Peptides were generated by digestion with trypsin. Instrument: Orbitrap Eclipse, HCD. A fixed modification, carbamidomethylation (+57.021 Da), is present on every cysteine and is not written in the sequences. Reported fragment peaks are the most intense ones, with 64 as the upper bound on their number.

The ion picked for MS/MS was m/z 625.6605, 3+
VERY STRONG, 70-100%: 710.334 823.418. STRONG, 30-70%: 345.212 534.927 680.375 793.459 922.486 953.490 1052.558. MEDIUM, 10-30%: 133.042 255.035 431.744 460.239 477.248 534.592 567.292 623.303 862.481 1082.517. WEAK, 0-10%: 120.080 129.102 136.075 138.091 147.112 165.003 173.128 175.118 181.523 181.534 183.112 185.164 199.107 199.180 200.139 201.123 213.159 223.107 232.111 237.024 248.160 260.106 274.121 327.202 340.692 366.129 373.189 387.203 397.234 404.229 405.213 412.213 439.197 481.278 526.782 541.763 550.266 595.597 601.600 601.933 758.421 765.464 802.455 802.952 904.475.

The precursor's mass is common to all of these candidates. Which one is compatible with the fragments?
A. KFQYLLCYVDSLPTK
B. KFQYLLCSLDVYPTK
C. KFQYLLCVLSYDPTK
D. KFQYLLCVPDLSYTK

KFQYLLCVLSYDPTK, listed as C.

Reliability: confident
Ions assigned: F immonium (120.080), y1-18 (129.102), C(cam) immonium (133.042), Y immonium (136.075), y1 (147.112), internal-LS-28 (173.128), internal-LS-18 (183.112), internal-VL-28 (185.164), internal-PT (199.107), internal-LS (201.123), internal-VL (213.159), internal-CV-28 (232.111), y2 (248.160), internal-CV (260.106), internal-LC (274.121), y3-18 (327.202), b5^2 (340.692), y3 (345.212), internal-SYD (366.129), internal-LCV (373.189), b3-17 (387.203), b6^2 (397.234), b3 (404.229), internal-QYL (405.213), y7^2 (412.213), internal-FQY (439.197), y4 (460.239), b7^2 (477.248), b8^2 (526.782), y9^2 (541.763), b4-17 (550.266), b4 (567.292), y5 (623.303), b5 (680.375), y6 (710.334), a6 (765.464), b6 (793.459), y7 (823.418), y8-18 (904.475), y8 (922.486), b7 (953.490), b8 (1052.558), y9 (1082.517)